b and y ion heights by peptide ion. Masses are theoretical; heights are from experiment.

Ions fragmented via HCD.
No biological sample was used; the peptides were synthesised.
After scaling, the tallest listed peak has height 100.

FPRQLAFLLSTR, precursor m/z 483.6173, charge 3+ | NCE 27
175.119[4] = y_1
238.645[4] = y_4++
265.148[3] = b_4++
276.167[4] = y_2
295.187[4] = y_5++
321.690[8] = b_5++
357.208[17] = b_6++
363.199[52] = y_3
368.721[3] = y_6++
430.742[7] = b_7++
476.283[100] = y_4
487.285[4] = b_8++
529.288[7] = b_4
589.367[48] = y_5
602.862[3] = y_10++
642.372[12] = b_5
651.388[16] = y_11++
713.409[50] = b_6
736.435[40] = y_6
807.472[5] = y_7
860.478[40] = b_7
973.562[13] = b_8

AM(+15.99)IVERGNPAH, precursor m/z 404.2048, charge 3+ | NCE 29
156.077[100] = y_1
219.080[25] = b_2
227.114[3] = y_2
324.167[7] = y_3
326.170[3] = y_6++
332.164[3] = b_3
390.691[8] = y_7++
431.232[1] = b_4
440.225[29] = y_8++
444.224[2] = b_8++
495.231[1] = y_5
496.767[58] = y_9++
570.285[7] = y_10++
780.375[2] = y_7
879.443[2] = y_8
887.440[2] = b_8
984.493[2] = b_9

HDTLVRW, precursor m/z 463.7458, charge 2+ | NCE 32
205.097[7] = y_1
253.093[53] = b_2
354.141[5] = b_3
361.198[4] = y_2
361.701[16] = b_6++
460.267[7] = y_3
467.225[4] = b_4
566.293[4] = b_5
573.351[10] = y_4
674.398[72] = y_5
789.425[100] = y_6

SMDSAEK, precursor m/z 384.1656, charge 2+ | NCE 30
147.113[27] = y_1
219.080[11] = b_2
276.155[20] = y_2
334.107[3] = b_3
340.650[2] = y_6++
347.193[13] = y_3
421.139[2] = b_4
434.225[30] = y_4
549.251[100] = y_5
680.292[16] = y_6